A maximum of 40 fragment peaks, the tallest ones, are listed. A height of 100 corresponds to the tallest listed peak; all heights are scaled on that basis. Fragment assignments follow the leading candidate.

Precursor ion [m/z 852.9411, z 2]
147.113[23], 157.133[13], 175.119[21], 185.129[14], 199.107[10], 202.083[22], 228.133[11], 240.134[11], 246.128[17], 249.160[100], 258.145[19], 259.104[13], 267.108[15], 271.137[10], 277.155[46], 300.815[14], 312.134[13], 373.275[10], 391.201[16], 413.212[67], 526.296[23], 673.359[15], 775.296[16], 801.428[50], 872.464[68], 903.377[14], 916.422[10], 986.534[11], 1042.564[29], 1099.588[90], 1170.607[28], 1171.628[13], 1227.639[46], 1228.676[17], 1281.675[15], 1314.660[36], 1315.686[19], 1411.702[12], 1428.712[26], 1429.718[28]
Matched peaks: y1 +K at 147.113, y3 +HE at 413.212, y4 +I at 526.296, y5 +F at 673.359, y7 +GA at 801.428, y8 +A at 872.464, y10 +GL at 1042.564, y11 +G at 1099.588, y12 +A at 1170.607, y13 +G at 1227.639, y14 +S at 1314.660, y15 +N at 1428.712, b2 +YL at 277.155, b3 +N at 391.201, b15 at 1429.718, y2-H2O at 258.145, b15-H2O at 1411.702, a2 at 249.160, LA-CO internal at 157.133, LA internal at 185.129, NS internal at 202.083, LN internal at 228.133, NSG internal at 259.104, HE internal at 267.108
Plausible peptides:
#1 YLNSGAGGLAGAFIHEK 0.99
Mods: none | Molecular formula: C77H117N21O23 | Precursor error: +2.7 ppm | Backbone bonds with an ion: 13 of 16 | Source protein: Kynureninase (Kynu, P70712) | Precursor neutral mass: 1703.868 Da

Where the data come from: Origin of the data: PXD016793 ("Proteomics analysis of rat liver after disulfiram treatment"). Material from Rattus norvegicus was analysed. Sample details: strain: Sprague-Dawley; material: liver; treatment: disulfiram; dose: 100 mg/kg body weight; medium: standard diet; time: 12 weeks. The proteins were cleaved with trypsin. Precursors were fragmented using HCD; instrument: Q Exactive.